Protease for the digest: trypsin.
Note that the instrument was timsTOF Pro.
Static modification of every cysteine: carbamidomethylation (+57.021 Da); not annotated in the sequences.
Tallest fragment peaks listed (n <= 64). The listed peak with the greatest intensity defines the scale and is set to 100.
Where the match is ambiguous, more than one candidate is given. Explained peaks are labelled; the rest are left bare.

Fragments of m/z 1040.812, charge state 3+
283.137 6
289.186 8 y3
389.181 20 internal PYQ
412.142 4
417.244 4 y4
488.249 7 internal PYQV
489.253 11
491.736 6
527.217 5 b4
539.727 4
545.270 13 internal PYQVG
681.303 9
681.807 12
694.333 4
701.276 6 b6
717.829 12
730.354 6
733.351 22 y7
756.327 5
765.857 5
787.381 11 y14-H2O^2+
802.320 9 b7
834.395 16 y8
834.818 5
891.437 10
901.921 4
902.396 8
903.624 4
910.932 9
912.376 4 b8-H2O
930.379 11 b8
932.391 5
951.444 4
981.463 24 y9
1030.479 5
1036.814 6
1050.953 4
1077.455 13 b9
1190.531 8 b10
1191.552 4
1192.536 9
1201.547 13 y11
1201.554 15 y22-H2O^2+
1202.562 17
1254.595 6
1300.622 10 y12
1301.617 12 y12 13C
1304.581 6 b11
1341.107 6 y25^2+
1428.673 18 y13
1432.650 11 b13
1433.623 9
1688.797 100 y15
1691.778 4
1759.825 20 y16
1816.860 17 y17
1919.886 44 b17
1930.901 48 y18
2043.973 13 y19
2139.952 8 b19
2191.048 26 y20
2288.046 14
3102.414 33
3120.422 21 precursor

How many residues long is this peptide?
Its length is 28 residues.

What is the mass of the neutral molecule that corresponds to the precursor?
The neutral mass is 3119.414 Da, from (m/z − 1.00728) × 3.

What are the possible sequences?
YFESSSTQFINGAPYQVGYFTNDSQAAK
Certainty: 0.99